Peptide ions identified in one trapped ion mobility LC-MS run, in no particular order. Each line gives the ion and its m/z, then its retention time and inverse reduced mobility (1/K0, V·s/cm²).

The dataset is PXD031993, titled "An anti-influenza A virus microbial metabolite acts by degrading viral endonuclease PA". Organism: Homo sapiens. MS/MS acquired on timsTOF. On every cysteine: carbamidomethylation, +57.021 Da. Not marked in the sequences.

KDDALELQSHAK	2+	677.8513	9.9	0.993
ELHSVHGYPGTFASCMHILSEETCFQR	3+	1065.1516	56.2	1.097
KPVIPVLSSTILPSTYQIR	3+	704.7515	71.4	0.868
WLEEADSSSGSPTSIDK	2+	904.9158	34.7	1.098
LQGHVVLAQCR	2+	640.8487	14.9	0.958
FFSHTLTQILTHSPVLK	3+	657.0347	63.5	0.933
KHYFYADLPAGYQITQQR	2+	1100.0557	43.3	1.244
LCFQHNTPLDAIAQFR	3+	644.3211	64.8	0.860
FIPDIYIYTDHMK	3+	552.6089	61.9	0.864
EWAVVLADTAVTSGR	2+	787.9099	63.6	1.064
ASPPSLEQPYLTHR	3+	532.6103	32.1	0.817
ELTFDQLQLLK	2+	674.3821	71.1	1.004
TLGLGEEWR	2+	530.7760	43.3	0.885
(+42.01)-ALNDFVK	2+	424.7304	11.0	0.831
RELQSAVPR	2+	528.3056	9.8	0.877
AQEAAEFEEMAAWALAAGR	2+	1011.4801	85.0	1.184
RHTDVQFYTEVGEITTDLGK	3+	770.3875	58.1	0.942
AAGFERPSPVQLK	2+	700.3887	27.9	1.014
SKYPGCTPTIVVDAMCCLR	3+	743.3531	61.3	0.921
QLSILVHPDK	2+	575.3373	31.7	0.926
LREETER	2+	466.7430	6.5	0.835
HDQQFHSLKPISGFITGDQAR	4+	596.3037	40.7	0.892
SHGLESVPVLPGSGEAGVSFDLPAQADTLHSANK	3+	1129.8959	63.7	1.113
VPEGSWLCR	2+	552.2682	34.9	0.869
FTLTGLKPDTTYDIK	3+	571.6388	51.7	0.841
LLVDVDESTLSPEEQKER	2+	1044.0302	43.1	1.249
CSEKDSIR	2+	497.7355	6.7	0.871
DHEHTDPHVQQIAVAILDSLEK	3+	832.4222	79.7	0.979
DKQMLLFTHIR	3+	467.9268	41.7	0.790
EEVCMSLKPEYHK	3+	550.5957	22.4	0.847
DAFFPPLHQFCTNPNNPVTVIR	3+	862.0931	73.1	0.980
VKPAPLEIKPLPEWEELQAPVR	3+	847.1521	64.3	0.991
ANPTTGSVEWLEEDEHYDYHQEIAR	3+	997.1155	49.0	1.104
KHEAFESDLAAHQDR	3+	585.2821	10.2	0.865
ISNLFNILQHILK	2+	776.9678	87.7	1.087
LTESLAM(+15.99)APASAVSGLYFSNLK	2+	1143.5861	74.0	1.301
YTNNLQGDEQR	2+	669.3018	9.9	0.952
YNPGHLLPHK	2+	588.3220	16.6	0.918
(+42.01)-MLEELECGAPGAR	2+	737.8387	70.5	1.024
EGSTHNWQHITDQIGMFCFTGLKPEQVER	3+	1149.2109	66.0	1.157
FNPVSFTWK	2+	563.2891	60.3	0.867
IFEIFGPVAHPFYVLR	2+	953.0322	81.9	1.223
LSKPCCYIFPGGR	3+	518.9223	37.0	0.794
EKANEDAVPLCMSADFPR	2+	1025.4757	50.3	1.193
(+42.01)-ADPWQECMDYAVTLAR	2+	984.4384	82.8	1.176
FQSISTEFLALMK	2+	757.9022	81.8	1.042
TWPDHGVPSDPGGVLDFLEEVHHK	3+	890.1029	71.5	1.107